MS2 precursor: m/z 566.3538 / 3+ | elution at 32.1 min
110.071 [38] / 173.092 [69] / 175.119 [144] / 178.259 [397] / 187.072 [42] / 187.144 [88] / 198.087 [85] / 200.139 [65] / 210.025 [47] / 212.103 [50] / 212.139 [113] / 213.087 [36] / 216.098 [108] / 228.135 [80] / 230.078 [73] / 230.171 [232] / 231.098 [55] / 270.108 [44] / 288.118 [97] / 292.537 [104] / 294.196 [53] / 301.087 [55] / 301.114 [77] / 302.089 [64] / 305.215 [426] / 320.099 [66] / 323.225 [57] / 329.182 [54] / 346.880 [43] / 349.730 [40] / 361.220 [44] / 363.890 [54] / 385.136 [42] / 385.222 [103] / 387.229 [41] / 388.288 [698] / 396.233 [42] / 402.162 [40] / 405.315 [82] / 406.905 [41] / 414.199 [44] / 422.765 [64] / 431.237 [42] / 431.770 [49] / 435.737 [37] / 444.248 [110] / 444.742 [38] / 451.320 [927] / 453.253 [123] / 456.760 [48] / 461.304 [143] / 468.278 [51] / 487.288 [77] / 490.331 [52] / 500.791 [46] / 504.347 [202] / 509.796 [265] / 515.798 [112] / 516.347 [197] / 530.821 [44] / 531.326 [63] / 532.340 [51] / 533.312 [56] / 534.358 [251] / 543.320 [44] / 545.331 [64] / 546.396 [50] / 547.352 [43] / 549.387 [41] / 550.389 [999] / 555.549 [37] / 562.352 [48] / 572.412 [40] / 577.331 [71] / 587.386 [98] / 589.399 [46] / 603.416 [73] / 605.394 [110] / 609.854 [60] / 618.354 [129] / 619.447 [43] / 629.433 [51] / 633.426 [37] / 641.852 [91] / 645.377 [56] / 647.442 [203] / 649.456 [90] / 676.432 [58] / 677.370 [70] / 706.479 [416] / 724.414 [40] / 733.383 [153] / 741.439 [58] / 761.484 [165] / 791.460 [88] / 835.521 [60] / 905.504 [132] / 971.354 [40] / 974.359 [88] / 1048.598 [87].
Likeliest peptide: K[+304.2071]TLNTEGVVK[+304.2071]
Posterior probability: 0.95
Close rivals: none close
Modifications: a TMTpro tag on K1 and a TMTpro tag on K10; Chemical formula: C63[13C]14H135N15[15N]4O22; Backbone bonds with an ion: 8 of 9; Neutral mass: 1696.040 Da
Fragment matches:
* 270.108 = TEG-H2O internal
* 288.118 = TEG internal
* 305.215 = tag ion
* 329.182 = TLN internal
* 402.162 = NTEG internal
* 405.315 = a1
* 422.765 = b5-H2O²⁺
* 431.770 = b5²⁺
* 451.320 = y1
* 487.288 = b6-H2O²⁺
* 515.798 = b7-H2O²⁺
* 516.347 = b2-H2O
* 534.358 = b2
* 550.389 = y2
* 619.447 = a3
* 629.433 = b3-H2O
* 647.442 = b3
* 649.456 = y3
* 706.479 = y4
* 761.484 = b4
* 835.521 = y5
* 1048.598 = b7

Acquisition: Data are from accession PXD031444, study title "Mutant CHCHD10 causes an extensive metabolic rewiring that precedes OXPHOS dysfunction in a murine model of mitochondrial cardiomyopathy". Organism(s): Mus musculus. Sample details: material: heart. Digested with trypsin. Instrument and fragmentation method: Orbitrap Fusion Lumos, HCD.